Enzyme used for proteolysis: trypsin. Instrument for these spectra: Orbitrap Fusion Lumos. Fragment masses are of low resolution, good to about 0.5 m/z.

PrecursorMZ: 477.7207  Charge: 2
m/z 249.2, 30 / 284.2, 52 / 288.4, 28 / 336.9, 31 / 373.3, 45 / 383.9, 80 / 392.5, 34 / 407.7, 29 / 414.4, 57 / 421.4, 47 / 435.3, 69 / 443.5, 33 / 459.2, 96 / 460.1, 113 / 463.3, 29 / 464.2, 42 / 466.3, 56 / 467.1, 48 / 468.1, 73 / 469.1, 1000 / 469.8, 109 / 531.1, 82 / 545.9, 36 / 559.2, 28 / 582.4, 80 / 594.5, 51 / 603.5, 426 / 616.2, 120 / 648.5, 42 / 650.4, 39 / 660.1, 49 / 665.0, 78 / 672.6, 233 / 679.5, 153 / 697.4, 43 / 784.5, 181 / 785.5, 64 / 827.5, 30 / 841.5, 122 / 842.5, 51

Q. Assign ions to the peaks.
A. 435.3 is y3 +MER, 582.4 is y4 +F, 697.4 is y5 +D, 784.5 is y6 +S, 841.5 is y7 +G, 421.4 is y7++, 373.3 is b4, 679.5 is y5-H2O, 383.9 is y6-H2O++, 469.1 is precursor-H2O++, 785.5 is y6 isotope, 842.5 is y7 isotope

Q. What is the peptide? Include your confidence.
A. LGSDFMER
Certainty: 0.99

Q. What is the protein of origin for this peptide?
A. Serine aminopeptidase S33 domain-containing protein (SELMODRAFT_447411, D8SZ83), residues 153 to 160.

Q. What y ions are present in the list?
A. y3, y4, y5, y6 and y7.